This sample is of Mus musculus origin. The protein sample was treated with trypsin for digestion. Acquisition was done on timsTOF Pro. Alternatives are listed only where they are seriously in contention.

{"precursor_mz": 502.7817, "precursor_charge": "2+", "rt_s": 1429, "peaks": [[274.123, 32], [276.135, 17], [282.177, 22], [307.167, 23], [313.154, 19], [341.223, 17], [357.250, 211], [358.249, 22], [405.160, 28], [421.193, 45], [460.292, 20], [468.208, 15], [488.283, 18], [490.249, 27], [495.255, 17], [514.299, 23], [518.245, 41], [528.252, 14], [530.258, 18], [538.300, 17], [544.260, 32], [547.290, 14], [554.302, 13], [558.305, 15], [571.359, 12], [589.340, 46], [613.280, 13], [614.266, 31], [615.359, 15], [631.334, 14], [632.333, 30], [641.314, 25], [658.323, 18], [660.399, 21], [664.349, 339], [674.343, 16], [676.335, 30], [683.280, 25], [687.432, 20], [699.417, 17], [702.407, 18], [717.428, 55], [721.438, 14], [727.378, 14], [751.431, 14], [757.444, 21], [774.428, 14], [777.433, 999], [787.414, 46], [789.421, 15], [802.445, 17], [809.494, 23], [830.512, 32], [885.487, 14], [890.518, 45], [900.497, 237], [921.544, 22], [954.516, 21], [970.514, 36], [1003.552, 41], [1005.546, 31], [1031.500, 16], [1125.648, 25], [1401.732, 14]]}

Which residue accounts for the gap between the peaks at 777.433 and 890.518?
The difference is 113.085, which corresponds to leucine or isoleucine (L/I), residue mass 113.084.

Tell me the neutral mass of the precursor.
Taking the proton mass 1.00728 off the m/z and then multiplying by 2 gives 1003.549 Da.

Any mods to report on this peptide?
Yes, the peptide bears carbamidomethylation on C4.

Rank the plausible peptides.
NILC(+57.02)FPIK
Estimated probability: 0.95

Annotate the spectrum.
{"274.123": "LC(+57.02) internal", "357.250": "y3", "405.160": "C(+57.02)FP internal", "421.193": "LC(+57.02)F internal", "518.245": "LC(+57.02)FP internal", "664.349": "y5", "777.433": "y6", "890.518": "y7"}

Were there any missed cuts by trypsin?
Count: 0.